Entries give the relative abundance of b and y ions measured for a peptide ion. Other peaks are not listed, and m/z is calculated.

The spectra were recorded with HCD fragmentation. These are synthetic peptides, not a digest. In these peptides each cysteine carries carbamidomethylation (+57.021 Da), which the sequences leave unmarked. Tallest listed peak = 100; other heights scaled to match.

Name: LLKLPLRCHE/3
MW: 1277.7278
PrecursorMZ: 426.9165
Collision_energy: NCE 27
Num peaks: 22
148.060 8 y1
227.175 13 b2
283.207 1 b5^2
285.119 2 y2
355.270 9 b3
357.671 1 y5^2
406.198 57 y6^2
417.800 1 b7^2
445.150 1 y3
462.740 39 y7^2
468.354 2 b4
497.815 1 b8^2
526.787 100 y8^2
565.407 1 b5
566.345 5 b9^2
583.329 47 y9^2
601.251 2 y4
714.335 2 y5
811.388 51 y6
924.472 10 y7
994.623 1 b8
1052.567 1 y8

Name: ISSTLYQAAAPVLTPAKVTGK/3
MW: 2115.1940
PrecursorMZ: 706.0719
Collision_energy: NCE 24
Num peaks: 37
147.113 2 y1
201.123 38 b2
204.134 3 y2
288.155 3 b3
305.182 5 y3
350.721 9 y7^2
389.203 29 b4
401.245 5 y8^2
404.250 2 y4
457.787 2 y9^2
502.287 19 b5
532.345 1 y5
555.848 38 y11^2
591.366 16 y12^2
626.885 27 y13^2
662.403 43 y14^2
665.350 6 b6
700.435 29 y7
726.433 49 y15^2
793.409 4 b7
801.483 13 y8
807.964 100 y16^2
864.506 24 y17^2
906.517 1 b18^2
914.567 7 y9
915.030 15 y18^2
935.483 3 b9
958.546 40 y19^2
1002.062 31 y20^2
1006.520 5 b10
1013.635 2 y10
1110.688 32 y11
1181.725 5 y12
1202.642 2 b12
1252.762 4 y13
1323.799 3 y14
1451.858 1 y15

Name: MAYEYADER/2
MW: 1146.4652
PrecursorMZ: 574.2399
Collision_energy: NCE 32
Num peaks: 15
175.119 17 y1
203.085 60 b2
245.616 1 y4^2
304.162 96 y2
327.148 1 y5^2
366.148 22 b3
419.188 11 y3
473.201 5 y7^2
490.226 28 y4
495.191 4 b4
653.289 100 y5
658.254 1 b5
782.332 64 y6
945.395 83 y7
1016.432 41 y8

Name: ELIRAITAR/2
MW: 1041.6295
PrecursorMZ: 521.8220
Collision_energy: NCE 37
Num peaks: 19
175.119 100 y1
243.134 38 b2
246.156 10 y2
292.182 1 b5^2
344.217 7 y6^2
347.204 24 y3
356.218 2 b3
399.248 1 b7^2
400.759 11 y7^2
457.301 54 y8^2
460.288 28 y4
512.319 18 b4
531.325 84 y5
583.356 11 b5
687.426 1 y6
696.440 16 b6
797.488 17 b7
800.510 1 y7
868.525 19 b8

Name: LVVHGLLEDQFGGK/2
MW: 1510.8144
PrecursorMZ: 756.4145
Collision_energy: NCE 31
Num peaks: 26
147.113 12 y1
204.134 12 y2
213.160 35 b2
261.156 25 y3
312.228 5 b3
408.224 26 y4
449.287 17 b4
506.309 11 b5
536.283 15 y5
600.804 100 y11^2
619.393 15 b6
650.338 31 y12^2
651.310 16 y6
699.872 7 y13^2
732.477 9 b7
780.352 16 y7
861.519 4 b8
893.436 24 y8
976.546 9 b9
1006.520 14 y9
1063.542 91 y10
1104.605 9 b10
1200.601 33 y11
1251.673 5 b11
1299.669 7 y12
1308.695 3 b12

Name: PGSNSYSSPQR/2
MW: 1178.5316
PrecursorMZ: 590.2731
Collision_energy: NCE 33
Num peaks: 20
155.081 48 b2
175.119 18 y1
242.114 34 b3
303.178 3 y2
356.156 26 b4
400.230 38 y3
443.188 9 b5
487.262 33 y4
513.236 1 y9^2
541.747 2 y10^2
574.294 96 y5
606.252 4 b6
693.284 2 b7
737.358 79 y6
780.316 3 b8
824.390 80 y7
938.433 37 y8
1005.427 2 b10
1025.465 56 y9
1082.486 100 y10

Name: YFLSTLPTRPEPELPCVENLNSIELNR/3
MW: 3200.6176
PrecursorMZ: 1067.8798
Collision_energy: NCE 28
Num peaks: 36
175.119 7 y1
266.148 5 y4^2
289.162 6 y2
311.139 53 b2
402.246 12 y3
424.223 22 b3
511.255 4 b4
531.289 18 y4
612.303 4 b5
644.373 6 y5
725.387 5 b6
731.405 18 y6
779.388 40 y13^2
835.930 6 y14^2
845.448 44 y7
948.978 3 y16^2
951.477 2 b16^2
958.532 18 y8
1072.575 28 y9
1079.588 7 b9
1140.076 2 y19^2
1190.600 3 y20^2
1201.617 30 y10
1239.126 100 y21^2
1279.633 3 b22^2
1295.668 20 y22^2
1300.686 15 y11
1305.684 15 b11
1346.192 16 y23^2
1389.708 35 y24^2
1446.250 17 y25^2
1460.716 10 y12
1519.784 3 y26^2
1531.779 19 b13
1557.769 33 y13
1644.863 31 b14

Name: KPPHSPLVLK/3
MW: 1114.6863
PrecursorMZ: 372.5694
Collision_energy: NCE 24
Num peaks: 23
147.113 30 y1
226.155 6 b2
230.637 18 b4^2
260.197 15 y2
274.153 14 b5^2
285.205 37 y5^2
322.679 2 b6^2
328.721 12 y6^2
359.265 10 y3
379.221 7 b7^2
397.250 20 y7^2
428.756 9 b8^2
445.777 26 y8^2
460.267 10 b4
472.349 10 y4
485.298 31 b9^2
494.303 100 y9^2
547.299 3 b5
569.402 38 y5
656.434 14 y6
793.493 3 y7
856.504 4 b8
890.546 3 y8